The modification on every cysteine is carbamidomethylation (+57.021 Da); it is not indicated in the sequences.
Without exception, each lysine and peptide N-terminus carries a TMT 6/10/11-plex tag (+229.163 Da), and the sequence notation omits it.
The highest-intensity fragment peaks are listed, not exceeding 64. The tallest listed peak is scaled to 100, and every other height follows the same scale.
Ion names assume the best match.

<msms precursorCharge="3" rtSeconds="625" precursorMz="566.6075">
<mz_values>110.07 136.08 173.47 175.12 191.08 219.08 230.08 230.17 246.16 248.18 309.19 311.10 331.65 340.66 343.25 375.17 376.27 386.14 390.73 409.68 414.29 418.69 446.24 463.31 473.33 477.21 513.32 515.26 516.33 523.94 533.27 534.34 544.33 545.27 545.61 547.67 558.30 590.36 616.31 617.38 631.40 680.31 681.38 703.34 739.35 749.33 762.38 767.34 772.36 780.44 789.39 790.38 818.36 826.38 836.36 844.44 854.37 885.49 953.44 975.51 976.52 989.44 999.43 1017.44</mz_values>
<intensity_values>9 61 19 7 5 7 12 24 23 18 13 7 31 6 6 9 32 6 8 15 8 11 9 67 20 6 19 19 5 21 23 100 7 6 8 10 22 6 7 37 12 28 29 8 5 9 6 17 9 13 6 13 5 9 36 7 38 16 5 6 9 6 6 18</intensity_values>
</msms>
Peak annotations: y3 (534.34) | y2 (463.31) | imm. Y (136.08) | b6 (854.37) | y4-CH4SO (617.38) | b6-H2O (836.36) | y1 (376.27) | y4 (681.38) | b4 (680.31) | whole tag (230.17) | b3 (533.27) | b3-H2O (515.26) | b7 (1017.44) | b5 (767.34) | y5-CH4SO (780.44) | b6-CH4SO (790.38) | b2 (446.24) | b5-H2O (749.33) | a6 (826.38) | b5-CH4SO (703.34) | precursor-CH4SO 3+ isotope (545.61) | y5 (844.44) | b4-CH4SO (616.31) | int YM(ox) (311.10) | int M(ox)A (219.08) | a7 (989.44) | b7-H2O (999.43) | precursor-CH4SO 3+ (545.27) | b7-CH4SO (953.44) | a5 (739.35) | int M(ox)A-CO (191.08) | y3-H2O (516.33)
Putative IDs:
1) DTSM(ox)SSYM(ox)ASK - firm, 99%
Formula: C64[13C]8H118N14[15N]2O26S2 | Precursor mass error: -2.8 ppm | Matched intensity: 63% | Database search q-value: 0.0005 | Protein match: Heat shock protein hsp90-like protein (CTHT_0068330, G0SH15) | Protein positions: 601-611 | Taxon: Chaetomium thermophilum | Neutral mass: 1696.801 Da

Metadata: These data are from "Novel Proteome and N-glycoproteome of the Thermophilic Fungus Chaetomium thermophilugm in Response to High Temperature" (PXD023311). The biological material was derived from Thermochaetoides thermophila. Recorded for this sample: strain: CGMCC 3.17990; material: mycelium; medium: CCM medium; time: 3 days growth; temperature: 30, 50 and 55 °C mixed in one TMT set; fraction: 18. Digestion protease: trypsin. Spectra from Q Exactive Plus, fragmentation method HCD.